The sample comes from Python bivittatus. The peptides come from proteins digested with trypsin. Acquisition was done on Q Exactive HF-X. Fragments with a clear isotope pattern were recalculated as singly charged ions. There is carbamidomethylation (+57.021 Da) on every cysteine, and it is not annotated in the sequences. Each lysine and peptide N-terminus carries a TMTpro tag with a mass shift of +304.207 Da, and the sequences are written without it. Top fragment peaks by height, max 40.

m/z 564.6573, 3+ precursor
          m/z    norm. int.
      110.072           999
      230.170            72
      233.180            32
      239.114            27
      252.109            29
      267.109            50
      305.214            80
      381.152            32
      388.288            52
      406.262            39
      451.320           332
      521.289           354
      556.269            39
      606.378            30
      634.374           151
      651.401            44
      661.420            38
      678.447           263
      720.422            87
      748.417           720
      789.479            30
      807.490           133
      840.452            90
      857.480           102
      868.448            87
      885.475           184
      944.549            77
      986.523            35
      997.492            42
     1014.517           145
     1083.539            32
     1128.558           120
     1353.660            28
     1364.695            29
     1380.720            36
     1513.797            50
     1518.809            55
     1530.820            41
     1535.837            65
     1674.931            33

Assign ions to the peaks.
{"110.072": "immonium H", "239.114": "internal HE-CO", "252.109": "internal NH", "267.109": "internal HE", "305.214": "tag ion", "381.152": "internal NHE", "406.262": "b(1)+", "451.320": "y(1)+", "521.289": "b(2)+", "556.269": "b(7)-NH3++", "606.378": "a(3)+", "634.374": "b(3)+", "661.420": "y(3)-NH3+", "678.447": "y(3)+", "720.422": "a(4)+", "748.417": "b(4)+", "789.479": "y(4)-H2O+", "807.490": "y(4)+", "857.480": "a(5)+", "868.448": "b(5)-NH3+", "885.475": "b(5)+", "944.549": "y(5)+", "986.523": "a(6)+", "997.492": "b(6)-NH3+", "1014.517": "b(6)+", "1128.558": "b(7)+"}

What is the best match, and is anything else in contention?
TDLNHENLK - 99%

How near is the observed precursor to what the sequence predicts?
The calculated m/z is 564.6573, so the error is +0.1 ppm.